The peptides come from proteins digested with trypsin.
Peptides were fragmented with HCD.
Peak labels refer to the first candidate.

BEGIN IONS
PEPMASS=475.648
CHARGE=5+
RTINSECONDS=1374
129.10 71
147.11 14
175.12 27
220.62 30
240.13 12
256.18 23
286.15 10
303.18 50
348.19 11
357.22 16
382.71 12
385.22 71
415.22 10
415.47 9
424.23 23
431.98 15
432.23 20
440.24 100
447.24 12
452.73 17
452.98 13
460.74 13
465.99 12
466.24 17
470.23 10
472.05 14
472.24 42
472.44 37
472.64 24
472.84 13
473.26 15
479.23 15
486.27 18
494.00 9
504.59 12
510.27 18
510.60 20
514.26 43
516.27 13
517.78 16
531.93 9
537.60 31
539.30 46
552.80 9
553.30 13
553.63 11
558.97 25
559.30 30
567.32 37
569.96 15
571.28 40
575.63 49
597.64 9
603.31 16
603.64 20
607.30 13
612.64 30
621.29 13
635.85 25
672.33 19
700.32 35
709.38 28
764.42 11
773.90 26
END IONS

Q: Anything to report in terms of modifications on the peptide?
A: No, none to report.

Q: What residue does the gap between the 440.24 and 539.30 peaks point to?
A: The difference is 99.06, which corresponds to valine (V), residue mass 99.07.

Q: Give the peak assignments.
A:
y1+ +R: 175.12
y2+ +Q: 303.18
y3+ +H: 440.24
y3++: 220.62
y4+ +V: 539.30
y6+ +PQ: 764.42
y6++: 382.71
y8++ +RN: 517.78
y9++ +V: 567.32
y10++ +H: 635.85
y10+++: 424.23
y11++ +F: 709.38
y11+++: 473.26
y12++ +E: 773.90
y12+++: 516.27
y13+++ +K: 558.97
b2+ +RV: 256.18
b3+ +E: 385.22
b4+ +E: 514.26
b5+ +G: 571.28
b6+ +E: 700.32
b8++ +KE: 479.23
b13+++: 537.60
b14+++ +P: 569.96
b15+++ +Q: 612.64
b8-H2O++: 470.23
a3+: 357.22
a4+: 486.27
a6+: 672.33
p-H2O^5: 472.05
p-NH3^5: 472.24
p-NH3^5 iso1: 472.44
p-NH3^5 iso2: 472.64
p-NH3^5 iso3: 472.84
y13+++ iso1: 559.30

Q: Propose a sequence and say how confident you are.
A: RVEEGEKEFHVRNPQVHQR
Chance of being right: 99%

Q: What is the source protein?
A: Platelet-activating factor acetylhydrolase 2, cytoplasmic (PAFAH2, Q99487), residues 170 to 188.

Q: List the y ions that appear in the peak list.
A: y1, y2, y3, y4, y6, y8, y9, y10, y11, y12 and y13.

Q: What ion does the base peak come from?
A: The signal at m/z 440.24 is annotated y3+: the last 3 residues (HQR), charge 1+.